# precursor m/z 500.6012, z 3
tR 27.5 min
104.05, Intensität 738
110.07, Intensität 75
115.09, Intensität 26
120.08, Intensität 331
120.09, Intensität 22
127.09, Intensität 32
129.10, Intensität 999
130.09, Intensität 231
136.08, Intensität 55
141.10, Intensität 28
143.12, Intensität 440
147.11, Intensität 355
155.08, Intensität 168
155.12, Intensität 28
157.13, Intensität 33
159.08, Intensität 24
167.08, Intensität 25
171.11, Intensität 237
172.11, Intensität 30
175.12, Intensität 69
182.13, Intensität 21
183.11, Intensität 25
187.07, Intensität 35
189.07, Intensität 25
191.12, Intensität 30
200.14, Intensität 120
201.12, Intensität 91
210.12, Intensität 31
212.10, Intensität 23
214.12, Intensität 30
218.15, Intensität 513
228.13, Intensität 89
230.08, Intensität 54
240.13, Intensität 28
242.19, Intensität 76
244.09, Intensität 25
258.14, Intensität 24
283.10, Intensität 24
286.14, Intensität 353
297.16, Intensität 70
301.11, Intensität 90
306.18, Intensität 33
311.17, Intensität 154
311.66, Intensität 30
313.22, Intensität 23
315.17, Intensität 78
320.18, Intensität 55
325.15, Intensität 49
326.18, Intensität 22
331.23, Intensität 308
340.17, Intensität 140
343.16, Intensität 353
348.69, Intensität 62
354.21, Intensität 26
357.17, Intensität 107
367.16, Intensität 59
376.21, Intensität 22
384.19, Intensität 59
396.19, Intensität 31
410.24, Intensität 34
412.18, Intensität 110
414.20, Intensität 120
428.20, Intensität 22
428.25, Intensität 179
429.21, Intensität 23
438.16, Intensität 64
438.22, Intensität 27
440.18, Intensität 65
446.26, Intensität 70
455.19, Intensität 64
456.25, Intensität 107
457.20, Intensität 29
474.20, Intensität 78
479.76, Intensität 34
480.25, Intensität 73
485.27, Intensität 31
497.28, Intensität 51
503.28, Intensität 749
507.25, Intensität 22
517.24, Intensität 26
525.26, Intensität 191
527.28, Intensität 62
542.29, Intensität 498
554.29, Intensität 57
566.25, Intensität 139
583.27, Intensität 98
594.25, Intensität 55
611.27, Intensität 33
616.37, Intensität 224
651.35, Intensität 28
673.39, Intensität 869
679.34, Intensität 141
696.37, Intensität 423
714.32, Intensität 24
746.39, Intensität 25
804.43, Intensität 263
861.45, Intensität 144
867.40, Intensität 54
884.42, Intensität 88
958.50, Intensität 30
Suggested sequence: IKADNPGMGIGDIAK, very high, 99%
Modified residues: none
Monoisotopic mass: 1498.7814 Da
Mass error: +0.3 ppm
Share of listed intensity explained: 79%
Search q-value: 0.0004
Neutral mass: 1498.782 Da
Order not fixed by the main ion series: I1-K2
Annotation: 104.05 = imm M | 127.09 = internal PG-CO | 129.10 = y1-H2O | 130.09 = y1-NH3 | 143.12 = internal GI-CO | 147.11 = y1 | 155.08 = internal PG | 159.08 = internal AD-CO | 171.11 = internal GI | 187.07 = internal AD | 189.07 = internal GM | 200.14 = y2-H2O | 201.12 = y2-NH3 | 212.10 = internal NP | 218.15 = y2 | 228.13 = internal GIG | 230.08 = internal DN | 242.19 = b2 | 286.14 = internal IGD | 301.11 = internal ADN | 311.17 = b6-H2O(2+) | 311.66 = b6-NH3(2+) | 313.22 = b3 | 315.17 = internal KAD | 320.18 = b6(2+) | 331.23 = y3 | 340.17 = b7-NH3(2+) | 343.16 = internal GIGD | 348.69 = b7(2+) | 357.17 = internal GDIA | 410.24 = b4-H2O | 428.25 = b4 | 429.21 = internal KADN | 446.26 = y4 | 479.76 = y10(2+) | 485.27 = y5-H2O | 503.28 = y5 | 525.26 = b5-NH3 | 542.29 = b5 | 616.37 = y6 | 673.39 = y7 | 679.34 = b7-NH3 | 696.37 = b7 | 804.43 = y8 | 861.45 = y9 | 867.40 = b9-NH3 | 884.42 = b9 | 958.50 = y10

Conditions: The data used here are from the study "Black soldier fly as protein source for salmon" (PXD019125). The sample under study is from Salmo salar. The study tested how diets with graded levels of black soldier fly larvae meal or paste, replacing part of the protein of a fishmeal and plant protein control diet, affect gut health, immune response and the skin mucus proteome of pre-smolt Atlantic salmon. Seven diets (two controls, three larvae meal levels, two larvae paste levels) were fed to triplicate tanks for seven weeks, and skin mucus from three fish per diet was analysed by label-free proteomics. Protease for the digest: trypsin. Instrument and fragmentation method: Q Exactive, HCD.